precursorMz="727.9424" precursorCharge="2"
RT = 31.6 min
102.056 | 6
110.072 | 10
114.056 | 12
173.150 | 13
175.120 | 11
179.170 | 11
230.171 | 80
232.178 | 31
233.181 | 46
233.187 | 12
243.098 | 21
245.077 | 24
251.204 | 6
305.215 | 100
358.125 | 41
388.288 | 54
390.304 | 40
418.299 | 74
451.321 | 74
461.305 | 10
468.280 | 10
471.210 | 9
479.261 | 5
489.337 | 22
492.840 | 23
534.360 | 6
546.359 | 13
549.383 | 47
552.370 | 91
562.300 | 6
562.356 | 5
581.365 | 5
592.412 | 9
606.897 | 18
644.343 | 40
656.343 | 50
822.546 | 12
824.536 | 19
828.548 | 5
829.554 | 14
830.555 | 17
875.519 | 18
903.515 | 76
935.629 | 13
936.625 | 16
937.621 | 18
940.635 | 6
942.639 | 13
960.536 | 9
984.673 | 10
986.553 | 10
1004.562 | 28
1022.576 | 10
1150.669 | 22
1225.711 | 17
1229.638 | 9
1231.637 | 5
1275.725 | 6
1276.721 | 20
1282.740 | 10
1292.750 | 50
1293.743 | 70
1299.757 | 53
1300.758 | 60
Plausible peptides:
1) (ac)-AEDIK(tmtpro)TK(tmtpro): firm, 99%
Formula: C52[13C]14H113N11[15N]4O20
Mass error: +4.5 ppm
Share of listed intensity explained: 34%
Bonds covered: 6 of 6
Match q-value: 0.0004
Source protein: Cytochrome c oxidase subunit 6B1 (Cox6b1, P56391)
Residues: 2-8
Observed mass: 1453.870 Da
Peak labels: 102.06 is immonium E; 114.06 is b1; 243.10 is b2; 305.22 is tag ion; 358.13 is b3; 451.32 is y1; 471.21 is b4; 534.36 is y2-H2O; 549.38 is y4 2+; 552.37 is y2; 606.90 is y5 2+; 875.52 is a5; 903.52 is b5; 984.67 is y3; 986.55 is b6-H2O; 1004.56 is b6

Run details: The sample originates from Mus musculus. Experimental condition: run type: fraction series; material: liver; fraction: 31. Digestion of the proteins employed trypsin. Measured on Orbitrap Exploris 480 (HCD).